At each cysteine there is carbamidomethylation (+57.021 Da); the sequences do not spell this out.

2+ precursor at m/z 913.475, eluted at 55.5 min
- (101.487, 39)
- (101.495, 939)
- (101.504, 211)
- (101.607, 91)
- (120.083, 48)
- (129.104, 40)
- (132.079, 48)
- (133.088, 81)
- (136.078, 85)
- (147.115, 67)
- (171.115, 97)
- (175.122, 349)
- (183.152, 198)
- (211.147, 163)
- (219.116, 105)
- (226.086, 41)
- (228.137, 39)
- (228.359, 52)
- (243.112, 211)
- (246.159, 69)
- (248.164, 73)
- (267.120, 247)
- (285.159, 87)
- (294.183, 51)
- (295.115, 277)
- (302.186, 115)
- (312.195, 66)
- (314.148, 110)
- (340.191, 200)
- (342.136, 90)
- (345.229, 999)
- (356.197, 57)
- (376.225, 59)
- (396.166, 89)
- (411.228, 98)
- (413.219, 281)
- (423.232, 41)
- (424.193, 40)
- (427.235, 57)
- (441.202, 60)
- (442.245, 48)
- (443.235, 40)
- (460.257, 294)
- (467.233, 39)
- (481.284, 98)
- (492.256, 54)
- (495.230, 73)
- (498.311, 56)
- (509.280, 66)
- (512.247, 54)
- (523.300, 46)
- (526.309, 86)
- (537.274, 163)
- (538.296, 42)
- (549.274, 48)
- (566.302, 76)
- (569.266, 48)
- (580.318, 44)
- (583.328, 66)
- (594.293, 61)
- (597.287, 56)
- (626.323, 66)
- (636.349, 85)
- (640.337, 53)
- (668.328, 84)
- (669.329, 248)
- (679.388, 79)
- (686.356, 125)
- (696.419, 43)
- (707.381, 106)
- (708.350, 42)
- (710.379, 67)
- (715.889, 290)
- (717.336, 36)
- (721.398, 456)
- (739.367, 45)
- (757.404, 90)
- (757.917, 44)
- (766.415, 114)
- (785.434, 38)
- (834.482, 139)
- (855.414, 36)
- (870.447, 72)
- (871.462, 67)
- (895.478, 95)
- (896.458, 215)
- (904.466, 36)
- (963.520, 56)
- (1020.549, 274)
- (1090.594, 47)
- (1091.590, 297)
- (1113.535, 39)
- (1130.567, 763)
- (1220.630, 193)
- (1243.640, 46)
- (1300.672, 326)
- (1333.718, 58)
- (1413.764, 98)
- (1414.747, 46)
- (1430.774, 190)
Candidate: YMTPLEAGELPTFQTK (probable)
Bonds covered: 13 of 15 | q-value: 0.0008 | Species: Brochothrix thermosphacta | Precursor neutral mass: 1824.935 Da | Residues whose order the peaks leave open: Y1-M2, P11-T12
Labelled peaks:
147.115	y1 +K
248.164	y2 +T
376.225	y3 +Q
523.300	y4 +F
721.398	y6 +PT
834.482	y7 +L
963.520	y8 +E
1020.549	y9 +G
1091.590	y10 +A
1220.630	y11 +E
1333.718	y12 +L
1430.774	y13 +P
715.889	y13^2
766.415	y14^2 +T
295.115	b2 +YM
396.166	b3 +T
129.104	y1-18
707.381	y13-17^2
757.404	y14-18^2
717.336	b6-18
267.120	a2
904.466	prec-18^2
294.183	int(TPL-18)
312.195	int(TPL)
340.191	int(PLE)
411.228	int(PLEA)
443.235	int(MTPL)
120.083	Imm-F
136.078	Imm-Y
Another precursor seems to contribute: VANQIGIPYYAVNFEK (2+), giving b2 171.115, b3 285.159, b4 413.219, y3 423.232, b5 526.309, y4 537.274, b6 583.328, y7 870.447, y9 1130.567, y11 1300.672, y12 1413.764

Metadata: The protein sample was treated with trypsin for digestion. Acquisition: HCD on Q Exactive HF-X.